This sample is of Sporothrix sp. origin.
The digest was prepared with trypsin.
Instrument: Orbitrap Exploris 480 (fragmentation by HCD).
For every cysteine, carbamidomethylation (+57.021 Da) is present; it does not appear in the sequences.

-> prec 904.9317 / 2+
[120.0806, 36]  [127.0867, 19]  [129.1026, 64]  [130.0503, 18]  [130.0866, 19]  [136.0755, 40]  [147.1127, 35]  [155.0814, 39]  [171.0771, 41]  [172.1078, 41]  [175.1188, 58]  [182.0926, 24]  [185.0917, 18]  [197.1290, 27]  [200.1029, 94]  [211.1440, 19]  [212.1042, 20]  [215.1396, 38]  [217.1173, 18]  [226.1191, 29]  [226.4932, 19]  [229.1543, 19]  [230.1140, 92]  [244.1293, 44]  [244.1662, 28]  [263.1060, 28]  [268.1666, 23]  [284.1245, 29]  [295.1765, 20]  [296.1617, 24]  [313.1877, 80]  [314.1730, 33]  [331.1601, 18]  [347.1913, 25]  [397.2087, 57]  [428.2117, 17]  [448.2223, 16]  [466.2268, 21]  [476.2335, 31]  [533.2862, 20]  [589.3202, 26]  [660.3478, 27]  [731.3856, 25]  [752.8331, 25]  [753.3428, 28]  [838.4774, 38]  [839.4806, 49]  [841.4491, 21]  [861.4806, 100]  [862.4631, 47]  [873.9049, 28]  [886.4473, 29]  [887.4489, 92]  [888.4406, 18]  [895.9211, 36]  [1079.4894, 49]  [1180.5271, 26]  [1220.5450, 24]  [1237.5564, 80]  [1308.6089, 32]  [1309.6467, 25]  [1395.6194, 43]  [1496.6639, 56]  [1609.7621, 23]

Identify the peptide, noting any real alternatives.
QAITSAGTGCMAALEAEK (confident)

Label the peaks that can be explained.
200.10: b_2, 230.11: int. AGT, 1237.56: y_12, 313.19: b_3, 129.10: y_1-H2O, 397.21: b_4-NH3, 1496.66: y_15, 1079.49: y_10, 1395.62: y_14, 172.11: a_2, 895.92: p-H2O++, 147.11: y_1, 314.17: int. ALE, 1308.61: y_13, 476.23: y_4, 660.35: y_6, 589.32: y_5, 1180.53: y_11, 347.19: y_3, 731.39: y_7, 182.09: b_2-H2O, 296.16: b_3-NH3, 1220.55: b_13, 1609.76: y_16, 212.10: int. AGT-H2O, 295.18: b_3-H2O, 130.09: y_1-NH3

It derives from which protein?
Thioredoxin reductase (TRR1, A0ABP0AU73, Sporothrix eucalyptigena), residues 295 to 312; it is shared, with other genes numbering 1.

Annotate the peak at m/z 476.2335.
At m/z 476.2335: y_4, corresponding to the last 4 residues (EAEK), charge 1+.

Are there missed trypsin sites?
Count: 0.

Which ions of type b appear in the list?
b2, b3 and b13.